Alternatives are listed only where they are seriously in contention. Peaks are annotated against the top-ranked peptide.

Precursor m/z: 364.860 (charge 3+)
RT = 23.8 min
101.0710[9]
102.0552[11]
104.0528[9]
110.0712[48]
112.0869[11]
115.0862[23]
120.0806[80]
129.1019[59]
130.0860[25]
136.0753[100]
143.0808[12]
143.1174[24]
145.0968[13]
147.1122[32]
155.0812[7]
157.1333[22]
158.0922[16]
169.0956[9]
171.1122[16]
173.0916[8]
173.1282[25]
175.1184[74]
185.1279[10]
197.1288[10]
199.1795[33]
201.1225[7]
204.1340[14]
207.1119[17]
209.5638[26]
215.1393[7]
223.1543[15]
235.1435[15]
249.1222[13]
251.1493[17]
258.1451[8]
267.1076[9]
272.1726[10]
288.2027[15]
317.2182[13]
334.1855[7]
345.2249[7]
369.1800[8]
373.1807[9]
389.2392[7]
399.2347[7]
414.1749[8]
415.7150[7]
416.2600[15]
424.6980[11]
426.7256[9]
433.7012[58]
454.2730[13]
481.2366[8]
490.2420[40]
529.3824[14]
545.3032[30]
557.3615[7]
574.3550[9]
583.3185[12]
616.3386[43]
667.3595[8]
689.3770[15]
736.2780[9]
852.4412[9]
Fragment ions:
175.12 y1
288.20 y2
345.22 y3
667.36 y6
334.19 y6 2+
415.72 y7 2+
158.09 y1-NH3
235.14 a2
101.07 imm Q
110.07 imm H
112.09 imm R-NH3
136.08 imm Y
Rank 1: YVYGQHGIR [fairly high, 95%]
Mods: none; Calculated monoisotopic mass: 1091.5512 Da; Cleavages seen: 5 of 8; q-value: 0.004; Protein match: Solute carrier family 25 member 16 (Slc25a16, Q8C0K5); Residues: 289-297; Neutral mass: 1091.558 Da

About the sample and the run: The biological material was derived from Mus musculus. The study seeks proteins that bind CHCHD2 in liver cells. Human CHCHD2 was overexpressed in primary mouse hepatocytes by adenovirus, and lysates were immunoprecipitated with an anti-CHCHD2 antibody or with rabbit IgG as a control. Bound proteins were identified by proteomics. Experimental condition: material: primary hepatocytes; genotype: overexpression of human CHCHD2 (adenovirus); extract: co-immunoprecipitation eluate. Proteolytic enzyme: trypsin. Spectra from Q Exactive HF.